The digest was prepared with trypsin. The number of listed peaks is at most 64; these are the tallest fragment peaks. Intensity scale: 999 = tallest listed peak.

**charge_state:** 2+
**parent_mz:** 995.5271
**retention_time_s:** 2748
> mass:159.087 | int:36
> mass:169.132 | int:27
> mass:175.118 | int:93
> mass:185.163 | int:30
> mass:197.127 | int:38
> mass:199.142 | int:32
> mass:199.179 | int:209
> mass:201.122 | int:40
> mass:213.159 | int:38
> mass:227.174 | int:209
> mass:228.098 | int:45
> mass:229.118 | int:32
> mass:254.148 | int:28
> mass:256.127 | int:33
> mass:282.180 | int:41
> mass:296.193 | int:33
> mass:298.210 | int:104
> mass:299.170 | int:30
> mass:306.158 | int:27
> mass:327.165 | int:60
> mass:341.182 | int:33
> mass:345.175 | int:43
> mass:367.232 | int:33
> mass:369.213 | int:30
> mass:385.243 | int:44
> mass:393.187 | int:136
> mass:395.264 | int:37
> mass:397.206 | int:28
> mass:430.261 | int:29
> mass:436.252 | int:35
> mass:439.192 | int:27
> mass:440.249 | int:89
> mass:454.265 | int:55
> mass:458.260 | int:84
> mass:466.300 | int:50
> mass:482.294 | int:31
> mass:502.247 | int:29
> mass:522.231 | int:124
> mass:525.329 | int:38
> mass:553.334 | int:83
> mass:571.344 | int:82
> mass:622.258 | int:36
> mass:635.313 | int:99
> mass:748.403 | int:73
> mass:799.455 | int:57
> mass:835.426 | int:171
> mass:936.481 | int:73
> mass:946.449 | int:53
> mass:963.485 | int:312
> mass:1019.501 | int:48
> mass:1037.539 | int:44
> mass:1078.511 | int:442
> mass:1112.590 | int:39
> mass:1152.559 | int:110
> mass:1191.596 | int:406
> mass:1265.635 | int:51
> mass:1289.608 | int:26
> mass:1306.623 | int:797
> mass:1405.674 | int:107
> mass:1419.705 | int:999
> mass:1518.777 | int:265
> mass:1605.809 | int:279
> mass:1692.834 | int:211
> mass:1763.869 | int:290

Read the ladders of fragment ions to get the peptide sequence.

Neutral precursor mass: 1989.040 Da, from m/z 995.5271 at charge 2+.

In the y series, reading runs from the C-terminus and begins at water plus a proton (19.018):
y1 175.118: +156.100 = R
y2 306.158: +131.040 = M
y3 393.187: +87.029 = S
y4 522.231: +129.044 = E
y5 635.313: +113.082 = L/I
y6 748.403: +113.090 = L/I
y7 835.426: +87.023 = S
y8 963.485: +128.059 = Q
y9 1078.511: +115.026 = D
y10 1191.596: +113.085 = L/I
y11 1306.623: +115.027 = D
y12 1419.705: +113.082 = L/I
y13 1518.777: +99.072 = V
y14 1605.809: +87.032 = S
y15 1692.834: +87.025 = S
y16 1763.869: +71.035 = A
Remainder from the last y ion to MH+: 226.18 = a mass that would fit L/I + L/I

In the b series, reading runs from the N-terminus and begins at a proton (1.007):
b2 227.174: +226.167 = a mass that would fit L/I + L/I
b3 298.210: +71.036 = A
b4 385.243: +87.033 = S
b6 571.344: +186.101 = perhaps S + V (order unknown)
b8 799.455: +228.111 = perhaps D + L/I, or E + V, or M + P (order unknown)

Result: [226.167]ASSVLDLDQSLLESMR, incomplete where a mass is shown. Mass does not tell L from I, so L stands for either.

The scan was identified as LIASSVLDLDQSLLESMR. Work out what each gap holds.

LI accounts for the 226.167 gap (calc. 226.168).
The peptide's calculated mass is 1989.045 Da.

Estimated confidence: very strong
Identified fragments: y1 (175.118), int VL-CO (185.163), a2 (199.179), int SL (201.122), int VL (213.159), b2 (227.174), int LD (229.118), b3 (298.210), y2 (306.158), int ASSV (345.175), b4-H2O (367.232), b4 (385.243), y3 (393.187), b5-H2O (454.265), y4 (522.231), b6-H2O (553.334), b6 (571.344), y5 (635.313), y6 (748.403), b8 (799.455), y7 (835.426), y8 (963.485), y9 (1078.511), y10 (1191.596), y11-NH3 (1289.608), y11 (1306.623), y12 (1419.705), y13 (1518.777), y14 (1605.809), y15 (1692.834), y16 (1763.869)